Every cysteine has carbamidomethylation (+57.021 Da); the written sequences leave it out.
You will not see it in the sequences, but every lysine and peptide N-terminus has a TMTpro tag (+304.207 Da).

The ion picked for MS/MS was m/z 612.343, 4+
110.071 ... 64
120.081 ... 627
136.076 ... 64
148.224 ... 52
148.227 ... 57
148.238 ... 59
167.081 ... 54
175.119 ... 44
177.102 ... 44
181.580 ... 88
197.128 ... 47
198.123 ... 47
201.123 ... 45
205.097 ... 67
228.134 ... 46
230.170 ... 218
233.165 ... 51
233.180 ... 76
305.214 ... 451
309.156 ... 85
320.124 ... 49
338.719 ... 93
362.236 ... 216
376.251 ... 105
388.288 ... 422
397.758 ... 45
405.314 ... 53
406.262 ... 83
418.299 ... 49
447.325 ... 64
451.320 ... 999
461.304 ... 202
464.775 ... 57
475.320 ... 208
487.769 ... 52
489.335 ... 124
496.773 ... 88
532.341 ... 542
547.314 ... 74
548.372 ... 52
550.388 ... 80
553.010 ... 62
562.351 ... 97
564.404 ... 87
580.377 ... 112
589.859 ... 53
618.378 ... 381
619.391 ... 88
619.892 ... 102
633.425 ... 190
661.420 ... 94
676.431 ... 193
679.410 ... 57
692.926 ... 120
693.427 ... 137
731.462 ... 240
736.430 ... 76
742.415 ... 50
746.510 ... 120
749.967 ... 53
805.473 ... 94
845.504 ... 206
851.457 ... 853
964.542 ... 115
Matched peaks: 451.320 y1; 851.457 b6; 120.081 imm F; 532.341 b3; 305.214 whole tag; 362.236 b1; 475.320 b2; 676.431 y4-H3PO4; 693.427 y7-H3PO4(2+)+i; 692.926 y7-H3PO4(2+); 964.542 b7; 580.377 int. FK; 619.892 y6-H3PO4(2+)+i; 562.351 int. KE; 805.473 y5-H3PO4; 338.719 y4-H3PO4(2+); 619.391 y6-H3PO4(2+); 550.388 y2; 736.430 b5; 205.097 int. GF; 447.325 a2; 679.410 b4; 320.124 int. FGD; 177.102 int. GF-CO
Interpretation: GIGFGDIFKEGS(ph)VK (99%)
PTMs: phosphorylation on S12
Explained intensity: 58%
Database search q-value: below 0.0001
Protein's organism: Homo sapiens

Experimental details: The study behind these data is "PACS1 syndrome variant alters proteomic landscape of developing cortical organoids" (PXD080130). Origin (species): Homo sapiens. The sample: material: cortical organoids. Proteolysis was carried out with trypsin. How were the spectra acquired? On Orbitrap Fusion Lumos, using HCD.